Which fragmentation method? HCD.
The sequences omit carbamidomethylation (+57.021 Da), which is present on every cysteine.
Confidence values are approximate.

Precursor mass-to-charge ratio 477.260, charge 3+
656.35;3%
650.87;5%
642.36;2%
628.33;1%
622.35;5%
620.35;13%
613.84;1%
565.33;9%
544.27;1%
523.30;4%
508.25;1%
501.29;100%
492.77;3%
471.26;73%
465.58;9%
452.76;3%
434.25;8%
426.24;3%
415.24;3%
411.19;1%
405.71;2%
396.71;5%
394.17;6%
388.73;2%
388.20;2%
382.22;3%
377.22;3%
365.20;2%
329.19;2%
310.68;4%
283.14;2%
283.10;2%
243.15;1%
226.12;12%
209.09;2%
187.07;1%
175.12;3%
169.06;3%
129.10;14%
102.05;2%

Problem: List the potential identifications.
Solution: EGNKPQRPPPPGR
How sure: very strong

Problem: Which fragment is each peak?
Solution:
501.29 → y9++
471.26 → precursor-H2O+++
620.35 → y6+
226.12 → int. PQ
565.33 → y10++
434.25 → y12+++
622.35 → y11++
650.87 → y12++
396.71 → b7-H2O++
310.68 → y6++
523.30 → y5+
382.22 → int. PQR
426.24 → y4+
492.77 → y9-NH3++
452.76 → y8++
175.12 → y1+
377.22 → y10+++
415.24 → y11+++
169.06 → b2-H2O+
283.10 → b3-H2O+
405.71 → b7++
388.73 → y7++
329.19 → y3+
102.05 → a1+
642.36 → y12-NH3++
243.15 → int. NK
187.07 → b2+
628.33 → b12++
613.84 → y11-NH3++
508.25 → b5-H2O+